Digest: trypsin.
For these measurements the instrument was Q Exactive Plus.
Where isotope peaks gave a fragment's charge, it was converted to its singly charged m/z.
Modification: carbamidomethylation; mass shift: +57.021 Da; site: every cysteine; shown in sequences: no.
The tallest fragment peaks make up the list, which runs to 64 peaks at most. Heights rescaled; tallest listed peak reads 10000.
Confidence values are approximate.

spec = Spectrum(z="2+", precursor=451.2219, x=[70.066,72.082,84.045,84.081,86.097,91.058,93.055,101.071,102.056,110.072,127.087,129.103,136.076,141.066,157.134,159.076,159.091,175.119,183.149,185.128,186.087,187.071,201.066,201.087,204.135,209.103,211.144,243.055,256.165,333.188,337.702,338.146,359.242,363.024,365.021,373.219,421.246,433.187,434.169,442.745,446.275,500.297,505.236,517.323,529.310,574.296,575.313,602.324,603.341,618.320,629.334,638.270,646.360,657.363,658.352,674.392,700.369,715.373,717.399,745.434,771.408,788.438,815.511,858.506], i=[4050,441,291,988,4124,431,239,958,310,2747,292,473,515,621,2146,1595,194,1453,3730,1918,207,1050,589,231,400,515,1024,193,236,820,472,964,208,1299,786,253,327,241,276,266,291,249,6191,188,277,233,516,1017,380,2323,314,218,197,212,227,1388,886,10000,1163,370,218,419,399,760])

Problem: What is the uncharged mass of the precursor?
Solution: The expression (m/z − 1.00728) × 2 evaluates to 900.429 Da.

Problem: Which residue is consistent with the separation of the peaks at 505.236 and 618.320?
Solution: A residue mass of 113.084, that of leucine or isoleucine (L/I), matches the observed gap of 113.084.

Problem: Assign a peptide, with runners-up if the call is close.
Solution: GEPIGDSAR, probability 95%

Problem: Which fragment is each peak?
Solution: 70.07 [imm(P)]; 84.05 [imm(E-H2O)]; 86.10 [imm(L/I)]; 102.06 [imm(E)]; 159.08 [a2]; 175.12 [y1]; 183.15 [PI-CO internal]; 187.07 [b2]; 211.14 [PI internal]; 333.19 [y3]; 505.24 [y5]; 618.32 [y6]; 715.37 [y7]

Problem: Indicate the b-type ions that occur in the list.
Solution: b2.

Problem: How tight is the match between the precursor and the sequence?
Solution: The calculated m/z equals 451.2223; accordingly, the error equals -1.0 ppm.

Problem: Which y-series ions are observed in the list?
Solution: y1, y3, y5, y6 and y7.

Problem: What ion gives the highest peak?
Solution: Assignment for m/z 715.373: y7, i.e. the last 7 residues (PIGDSAR), charge 1+.